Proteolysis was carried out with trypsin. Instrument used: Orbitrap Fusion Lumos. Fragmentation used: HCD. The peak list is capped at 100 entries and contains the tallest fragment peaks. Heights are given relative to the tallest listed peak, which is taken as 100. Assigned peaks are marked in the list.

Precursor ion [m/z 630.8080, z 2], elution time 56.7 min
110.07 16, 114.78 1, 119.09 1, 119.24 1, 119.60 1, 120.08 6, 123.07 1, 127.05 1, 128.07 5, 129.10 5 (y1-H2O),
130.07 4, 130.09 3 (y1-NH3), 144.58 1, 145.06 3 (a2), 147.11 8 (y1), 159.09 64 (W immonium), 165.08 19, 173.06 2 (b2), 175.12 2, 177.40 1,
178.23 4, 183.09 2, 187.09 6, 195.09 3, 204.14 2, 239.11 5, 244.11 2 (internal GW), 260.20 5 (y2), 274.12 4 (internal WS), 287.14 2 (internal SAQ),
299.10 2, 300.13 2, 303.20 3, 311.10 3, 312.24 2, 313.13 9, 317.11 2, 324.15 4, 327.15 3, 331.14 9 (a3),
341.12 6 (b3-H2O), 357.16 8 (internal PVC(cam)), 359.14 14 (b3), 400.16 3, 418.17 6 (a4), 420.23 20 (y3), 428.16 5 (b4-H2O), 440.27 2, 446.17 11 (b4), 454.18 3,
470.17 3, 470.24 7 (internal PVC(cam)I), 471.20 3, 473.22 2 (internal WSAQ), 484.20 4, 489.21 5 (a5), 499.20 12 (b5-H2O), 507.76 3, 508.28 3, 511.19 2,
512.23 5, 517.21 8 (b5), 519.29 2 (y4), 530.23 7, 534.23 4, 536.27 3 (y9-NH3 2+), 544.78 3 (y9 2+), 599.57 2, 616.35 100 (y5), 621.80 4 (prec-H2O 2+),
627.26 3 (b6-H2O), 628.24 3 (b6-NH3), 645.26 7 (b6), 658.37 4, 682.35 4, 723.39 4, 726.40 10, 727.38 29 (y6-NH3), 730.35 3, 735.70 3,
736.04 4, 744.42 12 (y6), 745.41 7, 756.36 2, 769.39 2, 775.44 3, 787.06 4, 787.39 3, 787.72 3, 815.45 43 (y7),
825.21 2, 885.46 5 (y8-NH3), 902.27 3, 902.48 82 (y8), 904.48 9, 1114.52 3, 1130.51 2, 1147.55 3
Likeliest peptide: N(deam)GWSAQPVC(cam)IK [firm, 99%]
PTMs: deamidation on N1 and carbamidomethylation on C9
Calculated monoisotopic mass: 1259.5969 Da
Measured neutral mass: 1259.601 Da
Stretches of unproven order: N1-G2